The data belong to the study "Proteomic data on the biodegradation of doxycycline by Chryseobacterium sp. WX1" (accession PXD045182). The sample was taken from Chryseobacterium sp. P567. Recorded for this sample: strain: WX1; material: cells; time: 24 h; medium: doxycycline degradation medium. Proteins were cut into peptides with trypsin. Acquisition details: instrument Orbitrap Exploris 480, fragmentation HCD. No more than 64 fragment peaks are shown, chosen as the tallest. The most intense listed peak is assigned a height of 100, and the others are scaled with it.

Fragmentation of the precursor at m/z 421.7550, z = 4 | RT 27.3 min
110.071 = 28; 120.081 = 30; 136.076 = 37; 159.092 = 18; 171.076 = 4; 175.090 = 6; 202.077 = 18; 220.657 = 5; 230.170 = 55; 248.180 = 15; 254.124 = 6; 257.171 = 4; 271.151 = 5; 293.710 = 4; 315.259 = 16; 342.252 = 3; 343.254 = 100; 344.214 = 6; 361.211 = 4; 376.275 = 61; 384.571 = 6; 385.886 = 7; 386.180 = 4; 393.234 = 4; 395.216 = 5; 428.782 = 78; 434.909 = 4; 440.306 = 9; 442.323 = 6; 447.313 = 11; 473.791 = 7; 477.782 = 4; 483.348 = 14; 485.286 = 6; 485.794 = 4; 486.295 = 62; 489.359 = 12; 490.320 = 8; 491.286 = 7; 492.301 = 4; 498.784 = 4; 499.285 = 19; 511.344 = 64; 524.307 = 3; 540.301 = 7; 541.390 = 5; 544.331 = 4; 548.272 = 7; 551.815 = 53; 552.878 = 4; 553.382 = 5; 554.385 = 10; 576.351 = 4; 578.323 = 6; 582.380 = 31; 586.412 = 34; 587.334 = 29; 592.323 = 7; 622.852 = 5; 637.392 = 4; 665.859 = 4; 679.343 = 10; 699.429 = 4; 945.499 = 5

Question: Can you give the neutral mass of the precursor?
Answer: 1682.991 Da; that is (m/z − 1.00728) times 4.

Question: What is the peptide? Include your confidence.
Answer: [+229.1629]-LPAAMDNRPLK[+229.1629] [confident, 99%]

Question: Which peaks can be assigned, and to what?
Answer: whole tag (230.170), internal NR (271.151), y3^2+ (293.710), a1 (315.259), b1 (343.254), y1 (376.275), internal DNR (386.180), y5^2+ (428.782), b2 (440.306), y6-17^2+ (477.782), a3 (483.348), y6^2+ (486.295), y2 (489.359), b3 (511.344), y7^2+ (551.815), a4 (554.385), y8-18^2+ (578.323), b4 (582.380), y3 (586.412), y8^2+ (587.334), y9^2+ (622.852)

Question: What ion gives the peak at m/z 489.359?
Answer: m/z 489.359 is y2: the last 2 residues (LK), charge 1+.

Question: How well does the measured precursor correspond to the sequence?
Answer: With a calculated m/z of 421.7550, the error comes to +0.1 ppm.

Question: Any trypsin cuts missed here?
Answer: It has none.